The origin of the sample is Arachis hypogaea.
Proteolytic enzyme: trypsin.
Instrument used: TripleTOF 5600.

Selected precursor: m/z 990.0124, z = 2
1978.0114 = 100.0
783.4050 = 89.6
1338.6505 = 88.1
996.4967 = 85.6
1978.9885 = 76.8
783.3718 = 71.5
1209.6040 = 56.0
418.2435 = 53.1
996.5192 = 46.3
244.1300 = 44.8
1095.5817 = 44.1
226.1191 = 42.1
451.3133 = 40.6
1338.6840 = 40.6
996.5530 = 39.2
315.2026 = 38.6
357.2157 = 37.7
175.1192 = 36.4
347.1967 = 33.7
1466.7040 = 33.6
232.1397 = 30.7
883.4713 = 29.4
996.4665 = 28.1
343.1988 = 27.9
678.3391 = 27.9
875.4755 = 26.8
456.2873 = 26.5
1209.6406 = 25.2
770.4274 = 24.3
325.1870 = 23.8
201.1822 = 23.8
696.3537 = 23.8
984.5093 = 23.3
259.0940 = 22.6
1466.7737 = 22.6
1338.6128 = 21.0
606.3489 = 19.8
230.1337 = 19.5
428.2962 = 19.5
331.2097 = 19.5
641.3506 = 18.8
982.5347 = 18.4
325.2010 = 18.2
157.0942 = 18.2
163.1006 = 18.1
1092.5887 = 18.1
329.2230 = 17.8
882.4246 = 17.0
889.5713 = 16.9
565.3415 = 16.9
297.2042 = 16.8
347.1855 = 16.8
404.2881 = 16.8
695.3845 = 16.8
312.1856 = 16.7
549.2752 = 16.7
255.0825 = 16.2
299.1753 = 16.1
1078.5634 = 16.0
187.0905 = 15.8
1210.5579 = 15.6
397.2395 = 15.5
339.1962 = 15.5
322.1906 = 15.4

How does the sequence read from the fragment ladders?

Precursor record: m/z 990.0124 | charge 2+ | neutral mass 1978.010 Da.

y series, reading in from the C-terminus, initial value water plus a proton (19.018):
y1 175.1192: +156.1014 = R
y2 232.1397: +57.0205 = G
y3 331.2097: +99.0700 = V
y4 418.2435: +87.0338 = S
y5 549.2752: +131.0317 = M
y6 696.3537: +147.0785 = F
y7 783.3718: +87.0181 = S
y9 996.4967: +213.1249 = a gap that may be G + R, or N + V (this step gives no order)
y10 1095.5817: +99.0850 = V
y12 1338.6505: +243.0688 = a gap that may be D + Q, or E + N (this step gives no order)
y13 1466.7040: +128.0535 = Q
Step from the final y ion to the whole peptide (MH+): 512.31 = a gap of unknown composition

In the b series, reading runs from the N-terminus and begins at a proton (1.007):
b 157.0942: +156.0869 = a gap that may be R, or G + V (this step gives no order)
b 244.1300: +87.0358 = S
b 343.1988: +99.0688 = V
b 456.2873: +113.0885 = L/I
b 641.3506: +185.0633 = a gap that may be A + N, or G + Q (this step gives no order)

Between the cleavages of b 456.2873 and y 1466.7040, by the precursor mass: 57.03 = G

The steps fix [156.0869]SVLGQ[243.0688]V[213.1249]SFMSVGR, where a mass stands for residues that they leave open. I and L are not distinguished.

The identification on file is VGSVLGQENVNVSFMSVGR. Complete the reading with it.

- VG: calculated 156.090, observed 156.0869
- EN: calculated 243.086, observed 243.0688
- NV: calculated 213.111, observed 213.1249
Calculated mass 1977.994 Da; observed 1978.010 Da.

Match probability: 99%
Fragment assignments: 175.1192: y1, 232.1397: y2, 331.2097: y3, 418.2435: y4, 549.2752: y5, 696.3537: y6, 783.3718: y7, 996.4967: y9, 1095.5817: y10, 1209.6040: y11, 1338.6505: y12, 1466.7040: y13, 157.0942: b2, 244.1300: b3, 343.1988: b4, 456.2873: b5, 641.3506: b7, 678.3391: y6-H2O, 226.1191: b3-H2O, 325.1870: b4-H2O, 315.2026: a4, 357.2157: internal GSVL